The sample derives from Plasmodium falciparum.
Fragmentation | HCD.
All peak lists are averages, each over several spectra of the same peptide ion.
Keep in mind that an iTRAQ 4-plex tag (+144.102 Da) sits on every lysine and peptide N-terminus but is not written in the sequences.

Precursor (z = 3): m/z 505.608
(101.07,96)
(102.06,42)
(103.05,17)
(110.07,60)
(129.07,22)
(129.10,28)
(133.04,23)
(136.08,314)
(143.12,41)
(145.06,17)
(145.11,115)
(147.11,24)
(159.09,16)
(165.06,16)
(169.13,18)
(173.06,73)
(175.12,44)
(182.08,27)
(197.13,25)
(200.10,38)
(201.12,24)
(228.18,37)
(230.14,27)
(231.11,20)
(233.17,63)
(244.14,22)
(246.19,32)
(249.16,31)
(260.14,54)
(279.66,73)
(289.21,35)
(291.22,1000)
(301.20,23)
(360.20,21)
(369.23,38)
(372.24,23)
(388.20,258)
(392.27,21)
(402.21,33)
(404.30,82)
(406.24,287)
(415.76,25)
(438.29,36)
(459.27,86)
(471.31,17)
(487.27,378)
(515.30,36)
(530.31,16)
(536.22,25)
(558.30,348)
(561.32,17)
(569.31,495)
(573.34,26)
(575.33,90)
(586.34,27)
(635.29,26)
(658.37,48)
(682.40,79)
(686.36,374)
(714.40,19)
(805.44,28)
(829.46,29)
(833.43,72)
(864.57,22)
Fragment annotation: y1 +K = 291.22; y2 +D = 406.24; y3 +Y = 569.31; y4 +I = 682.40; y5 +F = 829.46; b1 +D = 260.14; b2 +Q = 388.20; b3 +V = 487.27; b4 +A = 558.30; b5 +Q = 686.36; b6 +F = 833.43; a2 = 360.20; a3 = 459.27; a4 = 530.31; a5 = 658.37; a6 = 805.44; int AQ = 200.10; immonium Q = 101.07; immonium Y = 136.08; tag ion = 145.11
Proposed peptide: DQVAQFIYDK [confident]
Mods: only the fixed ones
Chemical formula: C64[13C]6H107N15[15N]2O20
Intensity explained: 74%
Bonds covered: 9 of 9